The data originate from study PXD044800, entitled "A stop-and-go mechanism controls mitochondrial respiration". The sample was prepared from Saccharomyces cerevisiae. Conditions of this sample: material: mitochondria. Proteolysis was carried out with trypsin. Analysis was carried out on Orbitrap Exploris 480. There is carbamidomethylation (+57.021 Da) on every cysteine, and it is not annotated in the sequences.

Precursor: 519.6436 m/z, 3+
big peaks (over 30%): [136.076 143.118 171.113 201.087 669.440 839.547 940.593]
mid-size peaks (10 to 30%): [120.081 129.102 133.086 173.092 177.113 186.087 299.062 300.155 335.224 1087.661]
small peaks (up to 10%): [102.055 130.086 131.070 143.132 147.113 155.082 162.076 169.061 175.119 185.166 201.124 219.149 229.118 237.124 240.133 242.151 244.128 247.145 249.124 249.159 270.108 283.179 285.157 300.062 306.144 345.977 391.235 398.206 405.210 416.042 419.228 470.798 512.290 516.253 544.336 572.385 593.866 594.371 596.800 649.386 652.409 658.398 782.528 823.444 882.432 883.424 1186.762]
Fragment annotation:
mz,ion
102.055,imm. E
120.081,imm. F
143.118,a2
155.082,internal PG
171.113,b2
173.092,internal AE-CO
175.119,y1
201.087,internal AE
201.124,internal EV-CO
219.149,internal VF-CO
229.118,internal EV
242.151,b3
247.145,internal VF
249.124,internal FT
283.179,internal PGK
300.155,internal VAE
306.144,internal FTG
335.224,y6^2+
419.228,internal FTGI
470.798,y9^2+
544.336,y10^2+
572.385,y5
593.866,y11^2+
594.371,y11^2+ isotope
649.386,y12-H2O^2+
652.409,y6-NH3
658.398,y12^2+
669.440,y6
782.528,y7
839.547,y8
940.593,y9
1087.661,y10
Candidate sequences: {"AVAEVFTGIPGKLVR": "high, 99%"}
Modified residues: none | Mass error: +0.2 ppm | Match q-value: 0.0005 | Source protein: ATP synthase subunit beta, mitochondrial (ATP2, P00830) | Species: Saccharomyces cerevisiae | Observed mass: 1555.909 Da | Specificity: one end was not made by the enzyme | Residues whose order the peaks leave open: A1-V2, G11-V14